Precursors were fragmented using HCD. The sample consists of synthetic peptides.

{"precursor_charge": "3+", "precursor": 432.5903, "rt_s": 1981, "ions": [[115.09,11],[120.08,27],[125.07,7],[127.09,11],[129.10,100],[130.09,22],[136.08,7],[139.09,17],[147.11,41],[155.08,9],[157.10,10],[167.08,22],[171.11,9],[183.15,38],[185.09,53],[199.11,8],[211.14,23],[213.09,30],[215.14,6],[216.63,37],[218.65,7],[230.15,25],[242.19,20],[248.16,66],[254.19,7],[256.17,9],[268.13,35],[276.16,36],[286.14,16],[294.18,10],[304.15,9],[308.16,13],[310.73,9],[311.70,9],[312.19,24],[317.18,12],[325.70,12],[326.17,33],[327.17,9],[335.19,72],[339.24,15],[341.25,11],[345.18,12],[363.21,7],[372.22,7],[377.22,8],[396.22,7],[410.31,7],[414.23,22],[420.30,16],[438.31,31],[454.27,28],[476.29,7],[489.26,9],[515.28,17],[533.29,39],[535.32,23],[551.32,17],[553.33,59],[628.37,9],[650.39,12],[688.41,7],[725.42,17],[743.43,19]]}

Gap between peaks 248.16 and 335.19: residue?
Subtraction gives 87.03, which matches the residue mass of serine (S) (87.03).

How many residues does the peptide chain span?
12 amino acid residues.

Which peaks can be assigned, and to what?
147.11 (y1 +K) | 248.16 (y2 +T) | 335.19 (y3 +S) | 216.63 (y4++ +P) | 533.29 (y5 +T) | 743.43 (y7 +PL) | 372.22 (y7++) | 213.09 (b2 +DP) | 326.17 (b3 +L) | 454.27 (b4 +K) | 553.33 (b5 +V) | 650.39 (b6 +P) | 325.70 (b6++) | 129.10 (y1-H2O) | 130.09 (y1-NH3) | 230.15 (y2-H2O) | 317.18 (y3-H2O) | 414.23 (y4-H2O) | 515.28 (y5-H2O) | 628.37 (y6-H2O) | 725.42 (y7-H2O) | 308.16 (b3-H2O) | 535.32 (b5-H2O) | 185.09 (a2) | 171.11 (int. TP-CO) | 183.15 (int. PL-CO) | 199.11 (int. TP) | 211.14 (int. PL) | 215.14 (int. LT) | 242.19 (int. LK) | 268.13 (int. TPS-H2O) | 286.14 (int. TPS) | 294.18 (int. PLT-H2O) | 312.19 (int. PLT) | 339.24 (int. PLK) | 341.25 (int. LKV) | 438.31 (int. PLKV)

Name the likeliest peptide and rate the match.
DPLKVPLTPSTK, probability 0.99

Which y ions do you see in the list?
y1, y2, y3, y4, y5 and y7.

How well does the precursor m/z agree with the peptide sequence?
Calculated m/z: 432.5905; error: -0.4 ppm.